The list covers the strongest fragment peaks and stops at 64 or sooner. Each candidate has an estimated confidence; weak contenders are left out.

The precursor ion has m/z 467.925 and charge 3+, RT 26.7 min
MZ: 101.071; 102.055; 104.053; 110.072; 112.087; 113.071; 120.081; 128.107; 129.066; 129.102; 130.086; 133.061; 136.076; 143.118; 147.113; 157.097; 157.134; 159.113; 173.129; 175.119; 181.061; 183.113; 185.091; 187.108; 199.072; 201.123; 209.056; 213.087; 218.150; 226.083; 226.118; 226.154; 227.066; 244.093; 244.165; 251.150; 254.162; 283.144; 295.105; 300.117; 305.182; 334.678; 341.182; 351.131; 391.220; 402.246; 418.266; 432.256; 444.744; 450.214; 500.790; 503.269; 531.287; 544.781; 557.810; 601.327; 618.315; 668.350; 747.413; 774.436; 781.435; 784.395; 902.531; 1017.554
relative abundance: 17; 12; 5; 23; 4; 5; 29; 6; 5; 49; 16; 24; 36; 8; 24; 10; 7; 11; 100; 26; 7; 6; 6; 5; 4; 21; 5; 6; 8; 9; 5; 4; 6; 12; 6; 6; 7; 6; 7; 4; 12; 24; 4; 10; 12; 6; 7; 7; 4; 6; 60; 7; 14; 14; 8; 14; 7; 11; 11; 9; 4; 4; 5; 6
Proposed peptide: TVSPDKNELLSAK
Probability: 0.99
Competing matches: none found
Mods: none
Calculated monoisotopic mass: 1400.7511 Da
Matched intensity: 37%
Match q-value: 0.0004
From protein: Importin subunit beta (Fs(2)Ket, O18388)
Position in protein: 16-28
Species: Drosophila melanogaster
Order not shown by the fragments: T1-V2, N7-L9
Ions assigned:
y1: 147.113
y2: 218.150
y3: 305.182
y4: 418.266
y7: 774.436
y8: 902.531
y9: 1017.554
y10²⁺: 557.810
y11²⁺: 601.327
b2: 201.123
y1-H2O: 129.102
y1-NH3: 130.086
b2-H2O: 183.113
a2: 173.129
internal-SPD: 300.117
internal-PDK: 341.182
Imm-E: 102.055

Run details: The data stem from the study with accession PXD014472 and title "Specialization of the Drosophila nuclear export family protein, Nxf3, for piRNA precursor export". The origin of the sample is Drosophila melanogaster. Conditions of this sample: strain: w1118; material: ovary; genotype: wild type (control); time: 3-5 days old; treatment: Nxf3 immunoprecipitation; extract: anti-Nxf3 immunoprecipitate, on-bead trypsin digest. Proteins were digested with trypsin. Setup: Q Exactive HF, HCD.